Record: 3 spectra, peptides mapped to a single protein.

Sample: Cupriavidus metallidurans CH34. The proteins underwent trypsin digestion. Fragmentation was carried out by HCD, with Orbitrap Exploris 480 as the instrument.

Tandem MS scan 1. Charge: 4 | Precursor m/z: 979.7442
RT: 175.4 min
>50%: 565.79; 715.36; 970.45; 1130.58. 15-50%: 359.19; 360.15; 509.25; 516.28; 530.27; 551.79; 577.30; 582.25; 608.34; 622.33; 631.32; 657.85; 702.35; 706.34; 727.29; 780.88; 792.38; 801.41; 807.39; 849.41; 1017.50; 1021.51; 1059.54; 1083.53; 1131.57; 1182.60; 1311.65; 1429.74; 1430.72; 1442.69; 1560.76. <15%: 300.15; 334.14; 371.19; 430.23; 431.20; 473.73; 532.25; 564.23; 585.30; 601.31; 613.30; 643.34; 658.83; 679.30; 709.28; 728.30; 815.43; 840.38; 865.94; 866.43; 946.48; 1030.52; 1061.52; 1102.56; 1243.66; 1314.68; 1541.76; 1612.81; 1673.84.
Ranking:
1. LGC[Carbamidomethyl]NHPIGPLALADMIGLDTMLAVMEVLYTEFADPK	0.99
Matched peaks: y3 = 359.19 | y4 = 430.23 | y5 = 577.30 | y6 = 706.34 | y7 = 807.39 | y8 = 970.45 | y9 = 1083.53 | y10 = 1182.60 | y11 = 1311.65 | y12 = 1442.69 | y13 = 1541.76 | y14 = 1612.81 | b5 = 582.25 | b6 = 679.30 | b7 = 792.38 | b8 = 849.41 | b9²⁺ = 473.73 | b10 = 1059.54 | b10²⁺ = 530.27 | b11 = 1130.58 | b11²⁺ = 565.79 | b12 = 1243.66 | b12²⁺ = 622.33 | b13 = 1314.68 | b13²⁺ = 657.85 | b14 = 1429.74 | b14²⁺ = 715.36 | b15 = 1560.76 | b15²⁺ = 780.88 | b16 = 1673.84 | b17²⁺ = 865.94 | b20²⁺ = 1030.52 | b5-H2O = 564.23 | b20-H2O²⁺ = 1021.51 | int LAD = 300.15 | int FAD = 334.14 | int ALAD = 371.19 | int LADM = 431.20

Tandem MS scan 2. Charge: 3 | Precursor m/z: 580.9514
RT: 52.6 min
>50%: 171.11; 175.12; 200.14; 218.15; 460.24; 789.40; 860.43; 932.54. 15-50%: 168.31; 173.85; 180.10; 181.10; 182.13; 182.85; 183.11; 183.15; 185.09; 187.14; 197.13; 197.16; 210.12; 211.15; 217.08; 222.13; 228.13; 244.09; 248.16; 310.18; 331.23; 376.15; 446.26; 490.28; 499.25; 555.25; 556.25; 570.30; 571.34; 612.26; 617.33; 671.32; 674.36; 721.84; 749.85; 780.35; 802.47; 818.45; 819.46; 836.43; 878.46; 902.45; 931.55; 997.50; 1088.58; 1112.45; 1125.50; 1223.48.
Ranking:
1. GLQTSDAAHADVEDLAK	0.99
Matched peaks: y2 = 218.15 | y3 = 331.23 | y4 = 446.26 | y7 = 789.40 | y8 = 860.43 | y9 = 997.50 | y9²⁺ = 499.25 | y11²⁺ = 570.30 | y13²⁺ = 671.32 | y14²⁺ = 721.84 | b2 = 171.11 | y2-H2O = 200.14

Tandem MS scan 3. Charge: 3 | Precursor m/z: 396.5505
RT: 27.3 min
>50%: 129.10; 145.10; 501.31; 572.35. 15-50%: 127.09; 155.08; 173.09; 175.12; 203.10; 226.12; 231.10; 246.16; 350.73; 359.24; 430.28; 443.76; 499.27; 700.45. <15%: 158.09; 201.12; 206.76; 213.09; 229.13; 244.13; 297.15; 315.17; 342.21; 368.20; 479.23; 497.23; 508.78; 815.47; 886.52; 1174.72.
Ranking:
1. ATEADKAAALAR	0.99
Matched peaks: y1 = 175.12 | y2 = 246.16 | y3 = 359.24 | y4 = 430.28 | y5 = 501.31 | y6 = 572.35 | y7 = 700.45 | y7²⁺ = 350.73 | y8 = 815.47 | y9 = 886.52 | y9²⁺ = 443.76 | b2 = 173.09 | y1-NH3 = 158.09 | y2-NH3 = 229.13 | y3-NH3 = 342.21 | y10-H2O²⁺ = 499.27 | b2-H2O = 155.08 | a2 = 145.10 | int TE-CO = 203.10 | int TE-H2O = 213.09 | int TE = 231.10 | int DK = 244.13 | int ADK = 315.17

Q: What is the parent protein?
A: 3-hydroxybutyryl-CoA dehydrogenase (hbdA, Q1LRX8).

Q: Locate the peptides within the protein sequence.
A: ATEADKAAALAR (59-70), GLQTSDAAHADVEDLAK (156-172), LGCNHPIGPLALADMIGLDTMLAVMEVLYTEFADPK (220-255).

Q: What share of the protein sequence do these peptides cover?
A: The covered part amounts to 65 of 284 residues (23%).